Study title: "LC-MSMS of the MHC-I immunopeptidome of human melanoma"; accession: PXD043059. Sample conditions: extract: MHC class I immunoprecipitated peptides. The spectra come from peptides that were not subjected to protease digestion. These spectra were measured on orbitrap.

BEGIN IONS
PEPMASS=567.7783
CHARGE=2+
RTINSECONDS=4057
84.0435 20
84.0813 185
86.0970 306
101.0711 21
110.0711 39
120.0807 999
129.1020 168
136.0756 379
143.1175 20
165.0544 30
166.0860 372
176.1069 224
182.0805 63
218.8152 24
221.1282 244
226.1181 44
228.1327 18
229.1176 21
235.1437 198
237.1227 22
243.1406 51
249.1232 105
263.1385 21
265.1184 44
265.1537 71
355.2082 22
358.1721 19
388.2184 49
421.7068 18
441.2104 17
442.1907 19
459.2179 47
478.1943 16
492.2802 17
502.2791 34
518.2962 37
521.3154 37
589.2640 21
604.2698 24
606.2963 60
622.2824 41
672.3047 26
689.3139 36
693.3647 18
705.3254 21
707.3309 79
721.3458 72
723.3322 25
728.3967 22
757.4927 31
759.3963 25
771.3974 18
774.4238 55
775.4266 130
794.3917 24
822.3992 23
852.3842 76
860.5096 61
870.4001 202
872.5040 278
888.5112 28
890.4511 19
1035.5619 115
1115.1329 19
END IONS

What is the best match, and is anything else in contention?
* FTDNKTYVF: 0.99

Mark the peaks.
ion	m/z
imm K-NH3	84.0813
imm F	120.0807
imm Y	136.0756
y1	166.0860
a2	221.1282
int YV-CO	235.1437
int TY-CO	237.1227
b2	249.1232
int YV	263.1385
int TY	265.1184
y2	265.1537
int DNK	358.1721
int TDNK	459.2179
b4	478.1943
int KTYV	492.2802
b5-NH3	589.2640
b5	606.2963
b6-H2O	689.3139
b6	707.3309
y6	771.3974
b7-H2O	852.3842
b7	870.4001

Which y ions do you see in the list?
y1, y2 and y6.

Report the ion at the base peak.
What appears at m/z 120.0807 is imm F, namely the immonium ion of phenylalanine.

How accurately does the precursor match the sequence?
Computed m/z 567.7769, giving +2.4 ppm error.